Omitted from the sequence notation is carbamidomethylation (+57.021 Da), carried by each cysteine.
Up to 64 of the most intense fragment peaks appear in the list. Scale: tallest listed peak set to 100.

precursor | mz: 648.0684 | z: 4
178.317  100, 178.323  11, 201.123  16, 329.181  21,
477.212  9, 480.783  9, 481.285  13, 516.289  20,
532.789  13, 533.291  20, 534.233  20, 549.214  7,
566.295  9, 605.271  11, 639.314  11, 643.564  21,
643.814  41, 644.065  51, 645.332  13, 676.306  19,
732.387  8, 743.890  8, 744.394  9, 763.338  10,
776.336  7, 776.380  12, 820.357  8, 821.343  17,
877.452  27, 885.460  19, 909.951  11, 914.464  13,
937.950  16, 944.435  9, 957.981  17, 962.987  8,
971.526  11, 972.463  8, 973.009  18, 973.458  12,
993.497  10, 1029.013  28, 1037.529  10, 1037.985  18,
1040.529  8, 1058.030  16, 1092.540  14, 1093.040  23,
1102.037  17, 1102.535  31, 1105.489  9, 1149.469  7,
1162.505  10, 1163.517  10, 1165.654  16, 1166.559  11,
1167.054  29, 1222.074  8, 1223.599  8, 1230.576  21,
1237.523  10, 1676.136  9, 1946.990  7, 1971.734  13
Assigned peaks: 732.387 -> y6, 516.289 -> z4, 645.332 -> z5, 914.464 -> z17++, 957.981 -> z18++, 993.497 -> z19++, 1029.013 -> z20++, 1222.074 -> b24++, 477.212 -> c4, 534.233 -> c5, 605.271 -> c6, 676.306 -> c7, 763.338 -> c8, 820.357 -> c9, 1105.489 -> c12, 1162.505 -> c13, 1102.037 -> c22++, 1166.559 -> c23++, 1230.576 -> c24++, 1037.529 -> y9-H2O, 1040.529 -> z9+H, 643.564 -> parent-H2O++++, 643.814 -> parent-NH3++++, 329.181 -> int. AEK, 644.065 -> parent-NH3++++ M+1, 1102.535 -> c22++ M+1, 1163.517 -> c13 M+1, 1167.054 -> c23++ M+1
Best hit: ELGCGAASGTPSGILYEPPAEKEQK
Reliability: 99%
Next best: none close
Cleavages seen: 14 of 24; From protein: CD5 antigen-like (CD5L, O43866); Measured neutral mass: 2588.244 Da

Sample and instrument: Source species: Homo sapiens. Experimental condition: method: Orbitrap Fusion Lumos, trypsin digest, EThcD. Protease: trypsin. The spectra were recorded with EThcD fragmentation.